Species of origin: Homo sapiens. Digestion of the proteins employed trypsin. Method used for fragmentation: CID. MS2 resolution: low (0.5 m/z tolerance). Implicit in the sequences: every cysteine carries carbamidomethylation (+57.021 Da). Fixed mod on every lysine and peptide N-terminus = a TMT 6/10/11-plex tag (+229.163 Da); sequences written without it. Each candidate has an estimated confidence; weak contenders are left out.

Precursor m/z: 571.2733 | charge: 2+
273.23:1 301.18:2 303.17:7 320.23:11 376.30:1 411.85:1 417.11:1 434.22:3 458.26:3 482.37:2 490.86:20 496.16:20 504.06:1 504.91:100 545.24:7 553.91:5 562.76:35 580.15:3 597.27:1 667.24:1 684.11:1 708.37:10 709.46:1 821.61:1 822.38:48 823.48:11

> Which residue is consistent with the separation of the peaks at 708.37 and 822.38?
Delta = 114.01; match: asparagine (N) (residue mass 114.04).

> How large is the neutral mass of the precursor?
It comes to 1140.532 Da, via (m/z − 1.00728) × 2.

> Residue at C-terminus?
That is aspartate (D).

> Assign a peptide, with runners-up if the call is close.
EVSYNWD
Chance of being right: 99%
Runners-up: none in contention

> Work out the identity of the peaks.
822.38 is b5; 320.23 is y2; 823.48 is b5 iso1; 708.37 is b4; 303.17 is y2-NH3; 545.24 is b3; 434.22 is y3; 458.26 is b2; 580.15 is y4-NH3; 709.46 is b4 iso1

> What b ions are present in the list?
b2, b3, b4 and b5.